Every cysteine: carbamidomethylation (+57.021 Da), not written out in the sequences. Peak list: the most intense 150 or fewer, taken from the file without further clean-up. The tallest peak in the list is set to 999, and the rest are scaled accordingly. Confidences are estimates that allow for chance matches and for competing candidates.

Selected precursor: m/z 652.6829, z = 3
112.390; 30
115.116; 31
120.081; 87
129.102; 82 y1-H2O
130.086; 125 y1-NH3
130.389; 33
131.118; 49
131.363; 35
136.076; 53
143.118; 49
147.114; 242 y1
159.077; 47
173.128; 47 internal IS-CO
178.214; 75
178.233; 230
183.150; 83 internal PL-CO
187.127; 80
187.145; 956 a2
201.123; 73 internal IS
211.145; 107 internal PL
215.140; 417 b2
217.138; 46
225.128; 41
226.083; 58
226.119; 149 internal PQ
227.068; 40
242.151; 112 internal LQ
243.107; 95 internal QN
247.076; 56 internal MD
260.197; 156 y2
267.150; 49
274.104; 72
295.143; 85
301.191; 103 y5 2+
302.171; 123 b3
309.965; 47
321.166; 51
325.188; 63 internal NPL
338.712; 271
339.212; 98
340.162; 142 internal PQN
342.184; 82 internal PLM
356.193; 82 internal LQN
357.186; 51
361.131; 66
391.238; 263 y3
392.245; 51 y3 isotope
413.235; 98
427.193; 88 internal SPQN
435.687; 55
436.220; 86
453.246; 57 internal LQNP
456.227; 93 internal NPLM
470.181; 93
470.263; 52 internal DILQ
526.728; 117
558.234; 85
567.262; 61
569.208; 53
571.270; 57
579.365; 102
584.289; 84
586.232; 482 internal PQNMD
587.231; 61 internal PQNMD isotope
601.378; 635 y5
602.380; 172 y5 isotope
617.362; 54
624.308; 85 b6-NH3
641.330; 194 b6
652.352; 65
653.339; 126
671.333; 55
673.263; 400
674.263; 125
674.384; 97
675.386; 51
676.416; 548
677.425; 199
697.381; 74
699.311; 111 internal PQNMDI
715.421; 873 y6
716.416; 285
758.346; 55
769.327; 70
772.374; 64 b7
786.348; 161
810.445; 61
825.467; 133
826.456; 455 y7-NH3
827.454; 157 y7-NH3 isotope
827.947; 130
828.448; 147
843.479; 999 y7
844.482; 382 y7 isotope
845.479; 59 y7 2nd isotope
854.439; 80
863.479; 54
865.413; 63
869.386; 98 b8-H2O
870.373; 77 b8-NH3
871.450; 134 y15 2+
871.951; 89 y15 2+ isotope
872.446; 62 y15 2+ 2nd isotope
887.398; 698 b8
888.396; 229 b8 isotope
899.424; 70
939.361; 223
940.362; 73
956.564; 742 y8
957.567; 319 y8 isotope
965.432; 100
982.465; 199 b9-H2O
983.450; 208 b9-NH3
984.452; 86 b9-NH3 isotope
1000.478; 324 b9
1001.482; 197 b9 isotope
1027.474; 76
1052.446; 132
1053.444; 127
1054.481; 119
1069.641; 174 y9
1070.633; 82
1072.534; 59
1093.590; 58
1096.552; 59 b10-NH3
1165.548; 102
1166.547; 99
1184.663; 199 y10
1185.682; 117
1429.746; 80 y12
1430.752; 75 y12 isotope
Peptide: TISPQNMDILQNPLMIK
How sure: very strong
Other possibilities: none
Modifications: none
Formula: C85H146N22O26S2
Calculated monoisotopic mass: 1955.0220 Da
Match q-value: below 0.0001
Source protein: Alpha-N-acetylgalactosaminidase (Naga, Q9QWR8)
Organism: Mus musculus

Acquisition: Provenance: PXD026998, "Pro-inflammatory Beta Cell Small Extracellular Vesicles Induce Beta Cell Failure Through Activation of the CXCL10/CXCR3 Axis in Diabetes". Sample: Mus musculus. The study examines how small extracellular vesicles released by pancreatic beta cells exposed to pro-inflammatory cytokines affect beta-cell function and islet inflammation. Proteomics compared small EVs from cytokine-treated and untreated MIN6 mouse beta cells. Sample conditions: strain: MIN6; material: small extracellular vesicles from beta cells. Proteins were cut into peptides with trypsin. Instrument: Orbitrap Fusion Lumos, HCD.